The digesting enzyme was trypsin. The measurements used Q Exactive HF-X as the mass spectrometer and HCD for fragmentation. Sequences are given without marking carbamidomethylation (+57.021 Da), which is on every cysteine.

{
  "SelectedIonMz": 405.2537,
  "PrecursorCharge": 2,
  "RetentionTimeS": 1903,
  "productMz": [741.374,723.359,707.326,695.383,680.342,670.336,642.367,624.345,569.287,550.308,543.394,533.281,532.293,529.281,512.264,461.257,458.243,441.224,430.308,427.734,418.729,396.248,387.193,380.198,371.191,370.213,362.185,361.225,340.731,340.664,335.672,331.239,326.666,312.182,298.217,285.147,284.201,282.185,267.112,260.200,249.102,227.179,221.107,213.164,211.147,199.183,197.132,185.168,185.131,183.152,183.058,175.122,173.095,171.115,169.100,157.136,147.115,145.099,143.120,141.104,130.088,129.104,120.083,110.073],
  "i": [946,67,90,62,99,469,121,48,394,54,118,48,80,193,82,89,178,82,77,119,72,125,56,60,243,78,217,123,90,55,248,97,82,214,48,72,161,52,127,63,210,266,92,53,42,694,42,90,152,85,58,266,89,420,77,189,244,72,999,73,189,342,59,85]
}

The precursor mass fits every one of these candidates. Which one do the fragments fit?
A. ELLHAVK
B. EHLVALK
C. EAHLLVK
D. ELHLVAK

Result: B, EHLVALK. The number of matched b and y ions is 2 for A, 9 for B, 2 for C and 4 for D.

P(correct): 99%
Assignments:
mz,ion
147.12,y1
260.20,y2
331.24,y3
430.31,y4
543.39,y5
340.73,y6^2
267.11,b2
380.20,b3
550.31,b5
129.10,y1-H2O
130.09,y1-NH3
249.10,b2-H2O
362.19,b3-H2O
461.26,b4-H2O
532.29,b5-H2O
396.25,precursor-H2O^2
110.07,immonium H